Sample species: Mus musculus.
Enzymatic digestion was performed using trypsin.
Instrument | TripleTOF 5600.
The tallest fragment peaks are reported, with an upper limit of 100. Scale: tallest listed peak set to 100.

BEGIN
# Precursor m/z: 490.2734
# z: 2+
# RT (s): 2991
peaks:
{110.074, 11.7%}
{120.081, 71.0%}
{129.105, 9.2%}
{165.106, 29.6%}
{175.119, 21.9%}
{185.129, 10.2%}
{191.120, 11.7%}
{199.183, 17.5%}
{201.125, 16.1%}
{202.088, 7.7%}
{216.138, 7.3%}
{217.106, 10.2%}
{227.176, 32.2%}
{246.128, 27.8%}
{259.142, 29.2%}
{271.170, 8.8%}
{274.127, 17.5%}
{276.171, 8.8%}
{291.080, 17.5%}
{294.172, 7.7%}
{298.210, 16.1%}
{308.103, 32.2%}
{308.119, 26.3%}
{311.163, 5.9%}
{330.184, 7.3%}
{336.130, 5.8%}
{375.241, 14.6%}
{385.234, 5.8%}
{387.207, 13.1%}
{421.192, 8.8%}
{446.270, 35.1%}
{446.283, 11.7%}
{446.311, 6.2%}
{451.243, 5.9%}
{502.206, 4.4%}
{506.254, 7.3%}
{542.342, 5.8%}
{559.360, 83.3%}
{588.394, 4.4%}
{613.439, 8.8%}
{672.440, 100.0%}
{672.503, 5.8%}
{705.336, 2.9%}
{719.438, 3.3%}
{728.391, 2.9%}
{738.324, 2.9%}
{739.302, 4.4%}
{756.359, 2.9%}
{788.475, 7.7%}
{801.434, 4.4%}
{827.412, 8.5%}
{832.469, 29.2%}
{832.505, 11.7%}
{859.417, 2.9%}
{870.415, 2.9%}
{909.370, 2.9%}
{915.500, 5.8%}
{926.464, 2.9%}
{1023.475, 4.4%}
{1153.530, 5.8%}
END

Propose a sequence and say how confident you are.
{"FC(+57.02)LLAVTR": "very high"}

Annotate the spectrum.
y(1)+ 175.12
y(2)+ 276.17
y(3)+ 375.24
y(4)+ 446.27
y(5)+ 559.36
y(6)+ 672.44
y(7)+ 832.47
b(2)+ 308.10
b(3)+ 421.19
y(2)-NH3+ 259.14
int. LA 185.13
int. LL-CO 199.18
int. VT 201.13
int. LL 227.18
int. C(+57.02)LL 387.21
imm. F 120.08

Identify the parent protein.
Lymphocyte antigen 6K (Ly6k, Q9CWP4), residues 46 to 53.